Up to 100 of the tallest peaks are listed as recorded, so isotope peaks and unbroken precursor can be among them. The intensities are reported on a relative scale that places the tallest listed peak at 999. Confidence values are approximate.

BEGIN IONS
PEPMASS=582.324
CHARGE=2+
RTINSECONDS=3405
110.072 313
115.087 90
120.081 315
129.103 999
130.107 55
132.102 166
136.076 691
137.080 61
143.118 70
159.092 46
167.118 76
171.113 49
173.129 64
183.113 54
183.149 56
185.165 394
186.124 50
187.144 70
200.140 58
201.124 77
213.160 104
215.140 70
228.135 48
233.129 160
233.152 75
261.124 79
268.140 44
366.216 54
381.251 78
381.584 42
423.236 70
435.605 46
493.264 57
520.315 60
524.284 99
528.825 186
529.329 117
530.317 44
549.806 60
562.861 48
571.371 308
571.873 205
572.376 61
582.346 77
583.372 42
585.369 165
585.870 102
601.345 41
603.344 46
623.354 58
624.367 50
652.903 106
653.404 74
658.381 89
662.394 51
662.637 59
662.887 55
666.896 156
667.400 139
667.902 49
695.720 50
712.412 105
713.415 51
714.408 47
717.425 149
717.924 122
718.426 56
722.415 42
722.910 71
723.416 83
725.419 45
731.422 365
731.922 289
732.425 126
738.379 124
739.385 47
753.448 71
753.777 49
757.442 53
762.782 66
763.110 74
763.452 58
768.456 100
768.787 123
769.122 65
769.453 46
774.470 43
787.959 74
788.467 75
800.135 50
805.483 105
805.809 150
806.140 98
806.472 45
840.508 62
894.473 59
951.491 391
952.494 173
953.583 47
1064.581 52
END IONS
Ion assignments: 132.102 y1 +L, 366.216 y3 +PH, 423.236 y4 +G, 524.284 y5 +T, 623.354 y6 +V, 738.379 y7 +D, 894.473 y9 +GV, 951.491 y10 +G, 1064.581 y11 +L, 213.160 b2 +VL, 185.165 a2, 228.135 internal-LGG, 110.072 imm H, 739.385 y7 iso1, 952.494 y10 iso1
Best match: VLGGVDVTGPHL
Chance of being right: 99%
Modified residues: none; Monoisotopic mass: 1162.6346 Da; Share of listed intensity explained: 19%; Bond coverage: 9 of 11; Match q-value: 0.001; Source protein: Proteasome subunit beta type-7 (PSMB7, Q99436); Organism: Homo sapiens

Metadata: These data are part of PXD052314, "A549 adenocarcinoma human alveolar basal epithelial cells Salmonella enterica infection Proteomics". The study covers Escherichia coli and Homo sapiens. Experimental condition: strain: A549; material: cells. The analysis was done without digesting the sample with a protease. Instrument used: Orbitrap Exploris 480. Fragmentation used: HCD.